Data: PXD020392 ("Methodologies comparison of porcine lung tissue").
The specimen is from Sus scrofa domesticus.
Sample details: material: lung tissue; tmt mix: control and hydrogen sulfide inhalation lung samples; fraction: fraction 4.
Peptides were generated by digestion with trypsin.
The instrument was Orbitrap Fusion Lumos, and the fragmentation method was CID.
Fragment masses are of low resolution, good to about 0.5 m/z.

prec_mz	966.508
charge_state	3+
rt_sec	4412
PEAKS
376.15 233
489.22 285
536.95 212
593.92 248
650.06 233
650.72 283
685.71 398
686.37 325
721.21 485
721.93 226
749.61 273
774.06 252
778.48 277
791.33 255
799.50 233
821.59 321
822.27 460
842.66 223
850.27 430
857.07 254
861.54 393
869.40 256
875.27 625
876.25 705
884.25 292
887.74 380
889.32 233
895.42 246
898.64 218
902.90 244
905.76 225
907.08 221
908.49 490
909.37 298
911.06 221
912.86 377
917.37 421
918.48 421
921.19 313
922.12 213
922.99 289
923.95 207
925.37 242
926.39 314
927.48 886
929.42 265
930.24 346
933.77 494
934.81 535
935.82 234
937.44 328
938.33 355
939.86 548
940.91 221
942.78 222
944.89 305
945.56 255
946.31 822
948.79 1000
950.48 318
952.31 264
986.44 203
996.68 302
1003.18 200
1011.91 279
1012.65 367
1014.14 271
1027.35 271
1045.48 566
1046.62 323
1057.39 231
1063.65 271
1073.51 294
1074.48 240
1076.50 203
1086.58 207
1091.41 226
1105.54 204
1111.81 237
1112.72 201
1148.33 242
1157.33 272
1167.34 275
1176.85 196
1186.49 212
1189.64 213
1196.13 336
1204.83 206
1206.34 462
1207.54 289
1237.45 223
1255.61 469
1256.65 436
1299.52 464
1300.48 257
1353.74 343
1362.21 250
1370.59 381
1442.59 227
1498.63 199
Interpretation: [TMT6plex]-SPGGSSGGEGALIAAGGSPLGLGTDIGGSIR
Certainty: 90%
Modifications: a TMT 6/10/11-plex tag on the N-terminus
Intensity explained: 27%
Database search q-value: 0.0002
Order not shown by the fragments: S1-G10, P19-L20, G21-L22, G23-I26, G27-I30
Assignments: y5 = 489.22 | y9 = 875.27 | y11 = 1045.48 | y13 = 1255.61 | y20^2 = 912.86 | y21^2 = 948.79 | b11 = 1073.51 | b12 = 1186.49 | b13 = 1299.52 | b14 = 1370.59 | b15^2 = 721.21 | b16 = 1498.63 | b17^2 = 778.48 | b18^2 = 822.27 | b22^2 = 1011.91 | b30^2 = 1362.21 | b19-H2O^2 = 861.54 | b26-H2O^2 = 1196.13 | y11 M+1 = 1046.62 | b11 M+1 = 1074.48 | y13 M+1 = 1256.65 | b13 M+1 = 1300.48